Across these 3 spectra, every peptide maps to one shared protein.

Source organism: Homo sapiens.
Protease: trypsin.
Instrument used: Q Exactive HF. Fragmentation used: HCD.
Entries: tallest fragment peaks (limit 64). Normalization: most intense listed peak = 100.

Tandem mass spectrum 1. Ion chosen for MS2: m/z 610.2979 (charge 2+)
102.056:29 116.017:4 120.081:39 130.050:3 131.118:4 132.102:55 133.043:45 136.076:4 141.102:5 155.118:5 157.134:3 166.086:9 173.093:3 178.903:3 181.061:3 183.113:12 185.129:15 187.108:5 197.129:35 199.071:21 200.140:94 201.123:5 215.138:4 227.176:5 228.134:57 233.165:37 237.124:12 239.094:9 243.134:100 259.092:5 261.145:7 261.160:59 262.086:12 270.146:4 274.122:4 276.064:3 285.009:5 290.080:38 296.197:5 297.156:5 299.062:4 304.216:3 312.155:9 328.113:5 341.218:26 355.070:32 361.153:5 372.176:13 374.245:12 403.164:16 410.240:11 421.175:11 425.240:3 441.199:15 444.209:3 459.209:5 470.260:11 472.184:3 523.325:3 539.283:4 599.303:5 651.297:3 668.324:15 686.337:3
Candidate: NILEESLC(cam)EL
Confidence: 99%
Fragment matches: immonium E = 102.06, y1 = 132.10, immonium C(cam) = 133.04, internal-SL-H2O = 183.11, a2 = 200.14, internal-SL = 201.12, internal-IL = 227.18, b2 = 228.13, y2-H2O = 243.13, internal-EE = 259.09, y2 = 261.15, internal-C(cam)E-CO = 262.09, internal-LC(cam) = 274.12, internal-C(cam)E = 290.08, b3 = 341.22, internal-SLC(cam) = 361.15, internal-LEE = 372.18, y3-H2O = 403.16, y3 = 421.18, internal-LEES = 459.21, b4 = 470.26, b5 = 599.30, b6-H2O = 668.32, b6 = 686.34

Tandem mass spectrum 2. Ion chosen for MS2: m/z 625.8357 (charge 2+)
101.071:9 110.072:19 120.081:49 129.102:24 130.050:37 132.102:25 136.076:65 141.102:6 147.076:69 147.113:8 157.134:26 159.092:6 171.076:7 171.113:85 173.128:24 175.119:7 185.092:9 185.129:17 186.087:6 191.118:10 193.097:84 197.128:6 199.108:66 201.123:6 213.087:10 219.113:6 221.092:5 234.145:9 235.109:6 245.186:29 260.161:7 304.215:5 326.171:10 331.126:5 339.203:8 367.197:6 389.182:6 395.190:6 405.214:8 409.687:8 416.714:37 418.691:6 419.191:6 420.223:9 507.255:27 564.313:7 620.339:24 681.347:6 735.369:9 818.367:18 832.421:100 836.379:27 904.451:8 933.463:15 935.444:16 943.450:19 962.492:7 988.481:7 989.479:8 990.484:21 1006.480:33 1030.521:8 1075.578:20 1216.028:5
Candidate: KFESQDTVALL
Confidence: 99%
Fragment matches: immonium Q = 101.07, immonium F = 120.08, y1 = 132.10, y2 = 245.19, b3 = 405.21, b7-H2O²⁺ = 409.69, b7²⁺ = 418.69, b7²⁺+i = 419.19, b7-H2O = 818.37, b7 = 836.38, b8 = 935.44, b9-H2O = 988.48, b9-H2O+i = 989.48, b9 = 1006.48

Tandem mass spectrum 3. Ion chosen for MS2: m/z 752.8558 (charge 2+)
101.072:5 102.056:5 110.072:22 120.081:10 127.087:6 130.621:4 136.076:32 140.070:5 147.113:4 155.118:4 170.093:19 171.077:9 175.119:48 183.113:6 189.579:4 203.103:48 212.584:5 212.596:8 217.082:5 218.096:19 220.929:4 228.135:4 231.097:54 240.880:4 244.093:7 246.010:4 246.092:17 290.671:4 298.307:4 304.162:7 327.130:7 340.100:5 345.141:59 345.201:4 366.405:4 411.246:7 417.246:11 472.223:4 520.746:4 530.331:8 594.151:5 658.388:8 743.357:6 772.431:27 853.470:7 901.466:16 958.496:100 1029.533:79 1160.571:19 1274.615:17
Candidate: TENMAGENQLLER
Confidence: 99%
Fragment matches: immonium Q = 101.07, immonium E = 102.06, y1 = 175.12, a2 = 203.10, internal-NM-CO = 218.10, b2 = 231.10, internal-EN = 244.09, internal-NM = 246.09, y2 = 304.16, b3-H2O = 327.13, b3 = 345.14, y3 = 417.25, y4 = 530.33, y5 = 658.39, y6 = 772.43, y7 = 901.47, y8 = 958.50, y9 = 1029.53, y10 = 1160.57, y11 = 1274.62

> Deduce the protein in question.
DNA-dependent protein kinase catalytic subunit (PRKDC, P78527).